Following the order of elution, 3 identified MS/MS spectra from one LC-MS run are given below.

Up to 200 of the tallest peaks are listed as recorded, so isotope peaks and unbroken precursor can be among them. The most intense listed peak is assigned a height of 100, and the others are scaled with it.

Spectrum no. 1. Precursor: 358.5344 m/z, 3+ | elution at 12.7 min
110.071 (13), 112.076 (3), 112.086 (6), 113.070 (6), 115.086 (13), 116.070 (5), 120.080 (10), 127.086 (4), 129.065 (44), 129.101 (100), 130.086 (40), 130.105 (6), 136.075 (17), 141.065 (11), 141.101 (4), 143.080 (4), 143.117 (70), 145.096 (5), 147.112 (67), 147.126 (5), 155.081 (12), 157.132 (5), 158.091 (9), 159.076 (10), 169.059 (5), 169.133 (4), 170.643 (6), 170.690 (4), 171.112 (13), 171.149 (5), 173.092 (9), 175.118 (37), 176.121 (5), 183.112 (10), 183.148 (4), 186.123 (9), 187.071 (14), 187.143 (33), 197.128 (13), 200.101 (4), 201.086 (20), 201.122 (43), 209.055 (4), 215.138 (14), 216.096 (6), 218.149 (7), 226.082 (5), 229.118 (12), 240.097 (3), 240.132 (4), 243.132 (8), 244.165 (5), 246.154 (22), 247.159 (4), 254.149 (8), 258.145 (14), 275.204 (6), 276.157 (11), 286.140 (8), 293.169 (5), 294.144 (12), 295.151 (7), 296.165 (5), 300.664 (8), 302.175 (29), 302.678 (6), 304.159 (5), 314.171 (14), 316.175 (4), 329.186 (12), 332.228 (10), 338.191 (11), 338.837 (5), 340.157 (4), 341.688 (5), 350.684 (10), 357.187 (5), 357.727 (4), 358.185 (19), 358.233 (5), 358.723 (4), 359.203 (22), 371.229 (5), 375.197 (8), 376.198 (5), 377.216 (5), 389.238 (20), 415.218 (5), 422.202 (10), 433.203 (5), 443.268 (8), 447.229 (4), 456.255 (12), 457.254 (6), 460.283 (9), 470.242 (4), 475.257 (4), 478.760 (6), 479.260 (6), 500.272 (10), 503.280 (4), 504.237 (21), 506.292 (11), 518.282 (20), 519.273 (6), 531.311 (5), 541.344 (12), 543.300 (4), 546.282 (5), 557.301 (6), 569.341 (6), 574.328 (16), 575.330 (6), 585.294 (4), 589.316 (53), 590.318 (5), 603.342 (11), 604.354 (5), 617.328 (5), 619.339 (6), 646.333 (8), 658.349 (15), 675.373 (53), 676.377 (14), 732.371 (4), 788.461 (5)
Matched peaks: 129.101 -> y1-H2O | 130.086 -> y1-NH3 | 130.105 -> y1-H2O 13C | 147.112 -> y1 | 201.122 -> a2 | 229.118 -> b2 | 258.145 -> a3 | 275.204 -> y2 | 286.140 -> b3 | 329.186 -> y6-H2O++ | 332.228 -> y3 | 338.191 -> y6++ | 460.283 -> y4 | 478.760 -> y9-H2O++ | 479.260 -> y9-H2O++ 13C | 500.272 -> b5 | 557.301 -> y5-NH3 | 574.328 -> y5 | 575.330 -> y5 13C | 658.349 -> y6-NH3 | 675.373 -> y6 | 676.377 -> y6 13C | 788.461 -> y7
Potential peptides:
1. VEGITNQGKK [confident]

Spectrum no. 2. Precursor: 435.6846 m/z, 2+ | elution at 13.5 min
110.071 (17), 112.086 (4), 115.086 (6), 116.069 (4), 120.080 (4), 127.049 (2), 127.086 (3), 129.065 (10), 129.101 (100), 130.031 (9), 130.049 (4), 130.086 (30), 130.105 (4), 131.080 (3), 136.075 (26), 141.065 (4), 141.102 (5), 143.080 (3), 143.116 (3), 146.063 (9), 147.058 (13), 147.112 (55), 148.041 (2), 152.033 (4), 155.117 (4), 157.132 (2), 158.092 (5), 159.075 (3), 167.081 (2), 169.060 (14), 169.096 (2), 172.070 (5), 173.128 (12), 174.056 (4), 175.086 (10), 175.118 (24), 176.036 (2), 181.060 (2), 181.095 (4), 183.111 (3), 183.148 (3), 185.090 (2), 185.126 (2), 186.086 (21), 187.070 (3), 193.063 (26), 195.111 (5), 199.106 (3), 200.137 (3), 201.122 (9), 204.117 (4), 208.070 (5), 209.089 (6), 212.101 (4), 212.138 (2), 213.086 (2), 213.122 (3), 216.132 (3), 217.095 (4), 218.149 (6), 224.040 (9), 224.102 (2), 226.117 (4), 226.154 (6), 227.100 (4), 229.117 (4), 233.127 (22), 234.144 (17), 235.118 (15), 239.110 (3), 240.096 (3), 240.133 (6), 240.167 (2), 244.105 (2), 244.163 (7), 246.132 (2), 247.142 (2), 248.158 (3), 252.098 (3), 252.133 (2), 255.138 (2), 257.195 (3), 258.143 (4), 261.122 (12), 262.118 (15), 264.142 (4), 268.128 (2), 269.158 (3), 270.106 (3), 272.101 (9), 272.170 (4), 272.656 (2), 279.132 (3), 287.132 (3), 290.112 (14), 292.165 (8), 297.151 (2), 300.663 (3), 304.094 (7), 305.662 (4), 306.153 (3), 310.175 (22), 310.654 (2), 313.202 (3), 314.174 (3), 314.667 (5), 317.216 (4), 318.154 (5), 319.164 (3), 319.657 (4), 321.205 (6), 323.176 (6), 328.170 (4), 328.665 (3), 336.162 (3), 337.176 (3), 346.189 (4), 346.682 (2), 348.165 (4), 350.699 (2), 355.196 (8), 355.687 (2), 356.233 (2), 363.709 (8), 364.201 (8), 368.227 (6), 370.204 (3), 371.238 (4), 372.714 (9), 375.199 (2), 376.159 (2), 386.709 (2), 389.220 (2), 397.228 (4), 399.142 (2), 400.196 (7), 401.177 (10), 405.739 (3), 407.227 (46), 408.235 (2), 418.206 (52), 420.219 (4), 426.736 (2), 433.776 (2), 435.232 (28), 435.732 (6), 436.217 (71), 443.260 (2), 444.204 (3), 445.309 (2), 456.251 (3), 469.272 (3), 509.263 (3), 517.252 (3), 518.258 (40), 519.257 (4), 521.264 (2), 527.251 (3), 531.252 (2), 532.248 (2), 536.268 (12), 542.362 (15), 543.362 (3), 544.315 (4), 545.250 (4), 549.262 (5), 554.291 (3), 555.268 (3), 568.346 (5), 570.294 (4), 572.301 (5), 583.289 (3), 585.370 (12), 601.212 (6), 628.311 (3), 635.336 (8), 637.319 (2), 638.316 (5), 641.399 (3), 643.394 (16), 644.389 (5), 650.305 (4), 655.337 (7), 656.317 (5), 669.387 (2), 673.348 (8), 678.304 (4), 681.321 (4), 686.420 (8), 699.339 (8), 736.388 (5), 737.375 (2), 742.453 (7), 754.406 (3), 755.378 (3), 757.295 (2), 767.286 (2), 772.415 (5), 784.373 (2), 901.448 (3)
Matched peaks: 136.075 -> immonium Y | 193.063 -> y1 | 292.165 -> b2 | 304.094 -> y2-H2O | 420.219 -> b4 | 521.264 -> a5 | 531.252 -> b5-H2O | 549.262 -> b5 | 650.305 -> a6 | 678.304 -> b6
Potential peptides:
1. KYGAEEC[+71.0371] [probable]
Further peaks fit a co-eluting peptide: KKEGETVEPYK (3+, m/z 436.56): 147.112 -> y1 | 257.195 -> b2 | 310.175 -> y2 | 407.227 -> y3 | 443.260 -> b4 | 536.268 -> y4 | 572.301 -> b5 | 635.336 -> y5 | 673.348 -> b6 | 772.415 -> b7

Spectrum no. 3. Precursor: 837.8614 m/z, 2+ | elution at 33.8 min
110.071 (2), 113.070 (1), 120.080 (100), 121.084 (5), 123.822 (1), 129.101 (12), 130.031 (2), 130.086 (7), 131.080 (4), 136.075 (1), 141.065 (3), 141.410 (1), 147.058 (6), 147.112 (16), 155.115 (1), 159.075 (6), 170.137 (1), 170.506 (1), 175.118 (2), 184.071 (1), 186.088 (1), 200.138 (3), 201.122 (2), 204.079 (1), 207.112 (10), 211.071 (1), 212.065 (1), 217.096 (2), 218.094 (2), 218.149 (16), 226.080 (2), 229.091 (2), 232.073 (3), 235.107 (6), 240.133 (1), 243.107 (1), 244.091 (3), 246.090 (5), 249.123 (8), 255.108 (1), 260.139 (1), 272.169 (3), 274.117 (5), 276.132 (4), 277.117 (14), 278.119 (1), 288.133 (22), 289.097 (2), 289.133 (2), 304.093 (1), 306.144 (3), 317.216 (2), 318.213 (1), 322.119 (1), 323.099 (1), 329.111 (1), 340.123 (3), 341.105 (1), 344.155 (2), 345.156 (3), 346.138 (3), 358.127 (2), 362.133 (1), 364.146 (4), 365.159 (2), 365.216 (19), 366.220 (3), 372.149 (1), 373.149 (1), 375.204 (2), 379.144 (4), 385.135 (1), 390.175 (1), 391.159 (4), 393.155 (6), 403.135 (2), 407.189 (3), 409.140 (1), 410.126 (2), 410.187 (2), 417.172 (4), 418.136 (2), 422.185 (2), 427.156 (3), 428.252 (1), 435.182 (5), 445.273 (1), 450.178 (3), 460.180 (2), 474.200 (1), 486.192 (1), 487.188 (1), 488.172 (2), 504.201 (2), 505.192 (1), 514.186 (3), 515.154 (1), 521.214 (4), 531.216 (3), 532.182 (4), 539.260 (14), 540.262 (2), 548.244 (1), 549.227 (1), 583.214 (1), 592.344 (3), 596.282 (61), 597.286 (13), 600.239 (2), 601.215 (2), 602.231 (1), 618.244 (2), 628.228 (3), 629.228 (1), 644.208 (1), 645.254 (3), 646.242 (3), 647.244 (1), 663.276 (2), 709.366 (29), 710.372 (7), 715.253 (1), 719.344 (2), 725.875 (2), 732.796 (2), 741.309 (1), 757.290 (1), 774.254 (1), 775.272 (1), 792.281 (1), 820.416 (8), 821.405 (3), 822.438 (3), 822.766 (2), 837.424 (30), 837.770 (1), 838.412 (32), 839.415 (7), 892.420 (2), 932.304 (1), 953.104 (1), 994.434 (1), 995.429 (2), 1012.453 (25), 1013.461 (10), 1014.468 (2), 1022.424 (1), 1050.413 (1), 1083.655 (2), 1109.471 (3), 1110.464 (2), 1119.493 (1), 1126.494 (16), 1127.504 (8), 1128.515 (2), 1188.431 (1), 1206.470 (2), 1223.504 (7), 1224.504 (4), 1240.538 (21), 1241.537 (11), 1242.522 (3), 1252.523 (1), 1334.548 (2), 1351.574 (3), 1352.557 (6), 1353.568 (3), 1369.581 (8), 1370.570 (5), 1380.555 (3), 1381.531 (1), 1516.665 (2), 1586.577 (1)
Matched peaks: 120.080 -> immonium F | 121.084 -> immonium F 13C | 129.101 -> y1-H2O | 130.086 -> y1-NH3 | 131.080 -> a2 | 141.065 -> b2-H2O | 147.112 -> y1 | 159.075 -> b2 | 200.138 -> y2-H2O | 201.122 -> y2-NH3 | 204.079 -> int GC[+71.0371]-CO | 207.112 -> int SF-CO | 217.096 -> int SF-H2O | 218.149 -> y2 | 226.080 -> int EN-H2O | 229.091 -> int NN | 232.073 -> int GC[+71.0371] | 235.107 -> int SF | 244.091 -> int EN | 249.123 -> int FE-CO | 277.117 -> int FE | 278.119 -> int FE 13C | 288.133 -> b3-H2O | 289.097 -> int NC[+71.0371] | 289.133 -> b3-H2O 13C | 304.093 -> int C[+71.0371]E | 306.144 -> b3 | 322.119 -> int C[+71.0371]F | 345.156 -> int IGC[+71.0371] | 346.138 -> int SFE-H2O | 364.146 -> int SFE | 365.216 -> y3 | 366.220 -> y3 13C | 373.149 -> int FEN-H2O | 379.144 -> int GC[+71.0371]F | 391.159 -> int FEN | 393.155 -> int C[+71.0371]FA | 403.135 -> int NNC[+71.0371] | 407.189 -> a4 | 417.172 -> b4-H2O | 418.136 -> int NC[+71.0371]E | 435.182 -> b4 | 450.178 -> int GC[+71.0371]FA | 474.200 -> int C[+71.0371]EIG | 531.216 -> b5-H2O | 532.182 -> int ENNC[+71.0371] | 539.260 -> y4 | 540.262 -> y4 13C | 549.227 -> b5 | 596.282 -> y5 | 597.286 -> y5 13C | 645.254 -> b6-H2O | 646.242 -> b6-NH3 | 647.244 -> b6-NH3 13C | 663.276 -> b6 | 709.366 -> y6 | 710.372 -> y6 13C | 994.434 -> y8-H2O | 995.429 -> y8-NH3 | 1012.453 -> y8 | 1013.461 -> y8 13C | 1014.468 -> y8 13C2 | 1109.471 -> y9-NH3 | 1126.494 -> y9 | 1127.504 -> y9 13C | 1128.515 -> y9 13C2 | 1223.504 -> y10-NH3 | 1224.504 -> y10-NH3 13C | 1240.538 -> y10 | 1241.537 -> y10 13C | 1351.574 -> y11-H2O | 1352.557 -> y11-NH3 | 1353.568 -> y11-NH3 13C | 1369.581 -> y11
Potential peptides:
1. ASFENNC[+71.0371]EIGC[+71.0371]FAK [probable]

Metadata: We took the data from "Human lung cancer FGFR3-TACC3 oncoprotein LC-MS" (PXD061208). Sampled organism(s): Homo sapiens. RIPA lysis, anti-FLAG M2 bead immunoprecipitation, FASP trypsin digestion; nanoLC (C18, 60 min gradient) on Orbitrap Exploris 480 with FAIMS (-40/-60 V), DDA HCD, label-free. Sample details: strain: A549; material: cell lysate immunoprecipitate; extract: anti-FLAG immunoprecipitation. The proteins underwent trypsin digestion. Acquired on Orbitrap Exploris 480 with HCD.